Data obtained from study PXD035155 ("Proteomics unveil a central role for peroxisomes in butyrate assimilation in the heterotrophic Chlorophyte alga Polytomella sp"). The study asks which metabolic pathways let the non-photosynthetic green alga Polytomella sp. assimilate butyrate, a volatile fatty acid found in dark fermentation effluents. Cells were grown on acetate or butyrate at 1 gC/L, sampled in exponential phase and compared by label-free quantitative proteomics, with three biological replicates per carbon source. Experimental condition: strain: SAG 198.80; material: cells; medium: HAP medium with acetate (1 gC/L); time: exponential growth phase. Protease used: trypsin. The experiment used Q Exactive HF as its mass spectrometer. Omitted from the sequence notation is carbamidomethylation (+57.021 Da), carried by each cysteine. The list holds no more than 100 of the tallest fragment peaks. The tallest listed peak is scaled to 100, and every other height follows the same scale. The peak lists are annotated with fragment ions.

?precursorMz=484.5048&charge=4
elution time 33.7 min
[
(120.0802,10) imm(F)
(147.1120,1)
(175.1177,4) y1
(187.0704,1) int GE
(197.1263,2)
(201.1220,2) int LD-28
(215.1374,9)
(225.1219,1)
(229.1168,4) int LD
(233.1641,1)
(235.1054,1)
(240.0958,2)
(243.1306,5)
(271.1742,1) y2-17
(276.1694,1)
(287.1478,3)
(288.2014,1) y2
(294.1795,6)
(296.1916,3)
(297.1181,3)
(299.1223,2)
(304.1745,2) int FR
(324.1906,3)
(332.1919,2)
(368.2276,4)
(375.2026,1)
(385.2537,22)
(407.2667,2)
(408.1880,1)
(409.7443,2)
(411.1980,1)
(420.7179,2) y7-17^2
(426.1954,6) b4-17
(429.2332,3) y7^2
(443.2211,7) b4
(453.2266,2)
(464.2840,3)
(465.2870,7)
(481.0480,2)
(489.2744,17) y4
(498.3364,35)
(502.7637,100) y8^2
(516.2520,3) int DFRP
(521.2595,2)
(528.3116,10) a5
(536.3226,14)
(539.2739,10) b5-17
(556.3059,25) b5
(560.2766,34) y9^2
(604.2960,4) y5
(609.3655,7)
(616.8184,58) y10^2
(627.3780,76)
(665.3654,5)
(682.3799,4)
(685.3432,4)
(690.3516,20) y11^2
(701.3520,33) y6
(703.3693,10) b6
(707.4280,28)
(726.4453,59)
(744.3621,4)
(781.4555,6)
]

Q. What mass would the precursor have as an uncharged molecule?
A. By the relation M = (m/z − 1.00728) × 4, M is 1933.990 Da.

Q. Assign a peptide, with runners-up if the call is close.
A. {"KGEQLFLDFRPDSNLR": "secure"}
Likely also present: ELVELPLR (2+), giving b2 = 243.1306, y3 = 385.2537, y4 = 498.3364, y5 = 627.3780, y6 = 726.4453